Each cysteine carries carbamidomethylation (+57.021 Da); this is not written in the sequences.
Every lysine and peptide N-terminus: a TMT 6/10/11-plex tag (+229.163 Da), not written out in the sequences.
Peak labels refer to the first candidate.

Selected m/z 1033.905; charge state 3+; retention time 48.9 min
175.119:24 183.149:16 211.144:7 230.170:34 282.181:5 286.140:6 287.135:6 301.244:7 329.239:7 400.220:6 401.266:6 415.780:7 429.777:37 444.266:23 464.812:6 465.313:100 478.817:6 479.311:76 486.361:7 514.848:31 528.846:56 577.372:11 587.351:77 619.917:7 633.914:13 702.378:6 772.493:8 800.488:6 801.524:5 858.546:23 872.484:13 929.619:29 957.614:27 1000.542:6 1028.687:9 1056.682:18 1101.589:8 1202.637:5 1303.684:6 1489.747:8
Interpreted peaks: 175.119 = y1 +R | 587.351 = y5 | 702.378 = y6 +D | 872.484 = y8 +GL | 1000.542 = y9 +Q | 1101.589 = y10 +T | 1202.637 = y11 +T | 1303.684 = y12 +T | 1489.747 = y14 +GE | 329.239 = b1 +V | 444.266 = b2 +D | 801.524 = b3 +K | 401.266 = b3(2+) | 858.546 = b4 +G | 429.777 = b4(2+) | 957.614 = b5 +V | 479.311 = b5(2+) | 1056.682 = b6 +V | 528.846 = b6(2+) | 577.372 = b7(2+) +P | 633.914 = b8(2+) +L | 287.135 = y2-NH3 | 400.220 = y3-NH3 | 301.244 = a1 | 929.619 = a5 | 1028.687 = a6 | 183.149 = int(PL-CO) | 211.144 = int(PL) | 282.181 = int(PLA) | 286.140 = int(GLD) | 230.170 = whole tag
Ranked matches:
1) VDKGVVPLAGTDGETTTQGLDGLLER: very strong
Modified residues: only the fixed ones
Elemental formula: C128[13C]8H229N33[15N]2O46
Monoisotopic mass: 3098.6865 Da
Backbone bonds with an ion: 17 of 25
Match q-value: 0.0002
Protein match: Fructose-bisphosphate aldolase C (Aldoc, P09117)
Position in protein: 109-134
Organism: Rattus norvegicus
Observed mass: 3098.693 Da

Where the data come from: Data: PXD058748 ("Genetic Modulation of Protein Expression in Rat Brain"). Sampled organism(s): Rattus norvegicus. Proteolysis: trypsin. Fragmentation was carried out by HCD, with Orbitrap Fusion as the instrument.